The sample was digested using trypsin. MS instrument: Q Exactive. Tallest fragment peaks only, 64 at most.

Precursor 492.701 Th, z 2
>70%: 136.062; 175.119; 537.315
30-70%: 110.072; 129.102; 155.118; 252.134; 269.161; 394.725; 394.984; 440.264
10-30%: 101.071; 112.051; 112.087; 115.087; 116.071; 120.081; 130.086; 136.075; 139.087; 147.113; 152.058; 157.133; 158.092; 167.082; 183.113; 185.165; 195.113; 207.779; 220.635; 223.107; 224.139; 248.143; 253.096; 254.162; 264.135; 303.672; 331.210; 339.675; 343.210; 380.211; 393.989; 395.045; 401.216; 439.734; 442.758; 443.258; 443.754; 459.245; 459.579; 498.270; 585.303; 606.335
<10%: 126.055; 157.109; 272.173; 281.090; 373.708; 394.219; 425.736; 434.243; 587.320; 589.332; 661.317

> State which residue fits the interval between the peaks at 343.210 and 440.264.
Between the peaks lies a gap of 97.054, matching proline (P), for which the residue mass is 97.053.

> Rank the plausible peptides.
S[Phospho]LS[Phospho]PPPAR
Confidence in the match: 99%

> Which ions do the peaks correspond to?
537.315 (y5), 175.119 (y1), 440.264 (y4), 269.161 (y5 2+), 343.210 (y3), 303.672 (y6-H3PO4 2+), 112.087 (immonium R-NH3), 158.092 (y1-NH3), 606.335 (y6-H3PO4), 220.635 (y4 2+), 253.096 (a2), 183.113 (b2-H3PO4), 157.109 (y1-H2O), 281.090 (b2)

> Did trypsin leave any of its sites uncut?
There are none.

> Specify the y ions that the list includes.
y1, y3, y4 and y5.

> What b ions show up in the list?
b2.

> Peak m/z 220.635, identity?
m/z 220.635, ion y4 2+, the last 4 residues (PPAR), charge 2+.